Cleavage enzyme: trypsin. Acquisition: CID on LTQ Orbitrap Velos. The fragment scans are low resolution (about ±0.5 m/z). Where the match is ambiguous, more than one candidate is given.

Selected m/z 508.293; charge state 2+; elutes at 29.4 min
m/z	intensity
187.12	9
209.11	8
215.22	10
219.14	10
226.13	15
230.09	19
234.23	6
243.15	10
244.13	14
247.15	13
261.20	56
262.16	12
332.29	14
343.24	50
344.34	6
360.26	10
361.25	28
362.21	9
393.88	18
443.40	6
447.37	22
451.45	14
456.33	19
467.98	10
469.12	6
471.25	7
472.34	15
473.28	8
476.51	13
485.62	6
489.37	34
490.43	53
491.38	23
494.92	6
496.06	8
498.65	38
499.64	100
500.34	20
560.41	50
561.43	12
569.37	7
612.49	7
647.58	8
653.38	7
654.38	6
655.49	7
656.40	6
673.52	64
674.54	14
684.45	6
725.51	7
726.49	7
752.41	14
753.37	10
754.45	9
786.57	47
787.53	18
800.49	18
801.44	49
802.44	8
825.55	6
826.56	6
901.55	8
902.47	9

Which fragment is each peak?
332.29 [y3], 447.37 [y4], 560.41 [y5], 673.52 [y6], 786.57 [y7], 393.88 [y7^2], 901.55 [y8], 451.45 [y8^2], 230.09 [b2], 343.24 [b3], 456.33 [b4], 569.37 [b5], 684.45 [b6], 655.49 [y6-H2O], 499.64 [precursor-H2O^2], 561.43 [y5 13C], 674.54 [y6 13C], 787.53 [y7 13C]

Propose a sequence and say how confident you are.
NDLLIDGKK - secure, 99%